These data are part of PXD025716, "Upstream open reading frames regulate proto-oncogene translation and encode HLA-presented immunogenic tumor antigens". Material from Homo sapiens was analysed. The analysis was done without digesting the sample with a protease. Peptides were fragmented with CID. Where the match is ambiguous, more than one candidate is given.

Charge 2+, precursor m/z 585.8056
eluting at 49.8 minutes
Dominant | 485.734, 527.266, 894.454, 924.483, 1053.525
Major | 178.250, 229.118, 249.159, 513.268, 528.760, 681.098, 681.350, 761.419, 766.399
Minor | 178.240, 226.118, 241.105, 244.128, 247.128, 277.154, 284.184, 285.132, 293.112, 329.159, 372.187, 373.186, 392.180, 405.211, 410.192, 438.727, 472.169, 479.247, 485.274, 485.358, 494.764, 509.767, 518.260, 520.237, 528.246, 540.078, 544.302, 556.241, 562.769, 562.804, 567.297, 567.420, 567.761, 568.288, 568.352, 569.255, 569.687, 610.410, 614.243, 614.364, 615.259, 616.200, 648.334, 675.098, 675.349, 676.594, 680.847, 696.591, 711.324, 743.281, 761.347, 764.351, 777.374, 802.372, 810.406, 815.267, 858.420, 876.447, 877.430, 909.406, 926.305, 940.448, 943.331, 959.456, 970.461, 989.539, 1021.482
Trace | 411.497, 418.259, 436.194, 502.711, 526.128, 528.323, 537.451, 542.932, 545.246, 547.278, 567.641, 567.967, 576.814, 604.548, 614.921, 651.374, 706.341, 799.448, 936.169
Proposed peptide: YLQDKIYEV (99%)
Chemical formula: C55H83N11O17
Calculated mass: 1169.5968 Da
Explained intensity: 43%
Cleavages seen: 7 of 8
Source protein: Chromodomain Y-like protein 2 (CDYL2, Q8N8U2)
Location: 498-506
Precursor neutral mass: 1169.597 Da
Residues whose order the peaks leave open: Y1-L2
Annotation: y2+ +EV at 247.13 | y3+ +Y at 410.19 | y5+ +KI at 651.37 | y6+ +D at 766.40 | y7+ +Q at 894.45 | b2+ +YL at 277.15 | b3+ +Q at 405.21 | b4+ +D at 520.24 | b5+ +K at 648.33 | b6+ +I at 761.42 | b7+ +Y at 924.48 | b8+ +E at 1053.53 | b8++ at 527.27 | y2-H2O+ at 229.12 | y3-H2O+ at 392.18 | y7-H2O+ at 876.45 | y7-NH3+ at 877.43 | y7-H2O++ at 438.73 | b8-H2O++ at 518.26 | a2+ at 249.16 | internal-DK at 244.13 | internal-YE at 293.11 | internal-QDK at 372.19 | internal-LQDK at 485.27